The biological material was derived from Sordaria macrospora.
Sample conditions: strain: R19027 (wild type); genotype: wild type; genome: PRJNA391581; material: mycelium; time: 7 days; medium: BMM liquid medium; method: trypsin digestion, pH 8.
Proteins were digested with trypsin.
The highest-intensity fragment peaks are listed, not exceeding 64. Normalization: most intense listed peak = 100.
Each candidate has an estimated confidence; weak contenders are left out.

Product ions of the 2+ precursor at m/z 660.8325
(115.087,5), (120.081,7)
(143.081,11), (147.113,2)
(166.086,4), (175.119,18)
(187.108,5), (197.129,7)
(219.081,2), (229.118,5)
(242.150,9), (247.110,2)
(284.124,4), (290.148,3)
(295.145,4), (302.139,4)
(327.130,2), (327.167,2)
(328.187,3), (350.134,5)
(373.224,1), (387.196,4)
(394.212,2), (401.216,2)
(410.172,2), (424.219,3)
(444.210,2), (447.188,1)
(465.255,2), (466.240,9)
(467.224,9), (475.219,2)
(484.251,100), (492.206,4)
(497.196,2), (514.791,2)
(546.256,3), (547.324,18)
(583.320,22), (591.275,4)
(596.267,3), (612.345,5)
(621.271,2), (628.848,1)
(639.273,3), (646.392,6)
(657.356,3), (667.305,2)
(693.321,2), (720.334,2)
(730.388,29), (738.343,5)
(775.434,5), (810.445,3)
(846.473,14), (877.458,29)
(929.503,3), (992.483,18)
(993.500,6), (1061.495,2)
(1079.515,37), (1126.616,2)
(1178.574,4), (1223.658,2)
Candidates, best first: {"AAVSDFFVPPDR": "firm"}
PTMs: none | Chemical formula: C61H89N15O18 | Calculated mass: 1319.6510 Da | Error: -0.4 ppm | Explained intensity: 73% | Cleavages seen: 10 of 11 | Taxon: Sordaria macrospora | Specificity: one end was not made by the enzyme | Order not shown by the fragments: none
Fragment annotation: 175.12 -> y(1), 290.15 -> y(2), 387.20 -> y(3), 484.25 -> y(4), 583.32 -> y(5), 730.39 -> y(6), 877.46 -> y(7), 992.48 -> y(8), 1079.52 -> y(9), 1178.57 -> y(10), 143.08 -> b(2), 242.15 -> b(3), 444.21 -> b(5), 591.28 -> b(6), 738.34 -> b(7), 466.24 -> y(4)-H2O, 467.22 -> y(4)-NH3, 1061.50 -> y(9)-H2O, 720.33 -> b(7)-H2O, 115.09 -> a(2), 187.11 -> int. VS, 197.13 -> int. VP, 295.15 -> int. FF, 350.13 -> int. SDF, 394.21 -> int. FFV, 410.17 -> int. DFF, 120.08 -> imm(F)